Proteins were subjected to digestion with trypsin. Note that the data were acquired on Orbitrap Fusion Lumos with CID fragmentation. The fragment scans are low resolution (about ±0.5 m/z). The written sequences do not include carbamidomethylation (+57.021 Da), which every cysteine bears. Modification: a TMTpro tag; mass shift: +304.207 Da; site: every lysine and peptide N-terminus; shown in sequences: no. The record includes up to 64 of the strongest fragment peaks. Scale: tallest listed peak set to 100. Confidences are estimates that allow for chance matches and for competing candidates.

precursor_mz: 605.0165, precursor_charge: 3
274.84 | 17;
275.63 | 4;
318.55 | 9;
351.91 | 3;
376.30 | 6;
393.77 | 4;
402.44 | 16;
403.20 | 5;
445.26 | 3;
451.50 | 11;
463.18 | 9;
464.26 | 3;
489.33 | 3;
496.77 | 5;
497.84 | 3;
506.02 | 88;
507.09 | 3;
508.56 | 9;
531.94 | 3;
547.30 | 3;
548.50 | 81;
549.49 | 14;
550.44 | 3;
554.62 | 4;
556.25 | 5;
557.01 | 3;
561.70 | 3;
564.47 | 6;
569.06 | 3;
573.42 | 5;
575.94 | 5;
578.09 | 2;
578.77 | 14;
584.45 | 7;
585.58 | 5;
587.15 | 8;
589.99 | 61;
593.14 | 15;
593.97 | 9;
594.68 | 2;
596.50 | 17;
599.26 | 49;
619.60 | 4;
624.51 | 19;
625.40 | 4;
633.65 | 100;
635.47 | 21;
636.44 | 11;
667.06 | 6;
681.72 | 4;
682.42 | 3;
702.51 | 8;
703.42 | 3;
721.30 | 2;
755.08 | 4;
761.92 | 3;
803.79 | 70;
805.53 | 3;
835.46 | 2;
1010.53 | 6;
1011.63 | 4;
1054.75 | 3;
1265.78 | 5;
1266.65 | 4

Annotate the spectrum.
633.65 = b9++ | 506.02 = y6++ | 548.50 = y2 | 803.79 = b5 | 589.99 = b8++ | 599.26 = precursor-H2O+++ | 635.47 = y3 | 624.51 = b9-H2O++ | 274.84 = y2++ | 402.44 = b5++ | 549.49 = y2 isotope | 451.50 = y1 | 636.44 = y3 isotope | 318.55 = y3++ | 508.56 = b7++ | 702.51 = b4 | 376.30 = b1 | 1010.53 = y6 | 1265.78 = b9 | 1011.63 = y6 isotope | 1266.65 = b9 isotope | 703.42 = b4 isotope | 489.33 = b2

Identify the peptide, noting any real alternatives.
* ALNVTPDYSPK	secure, 99%

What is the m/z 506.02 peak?
The signal at m/z 506.02 is annotated y6++: the last 6 residues (PDYSPK), charge 2+.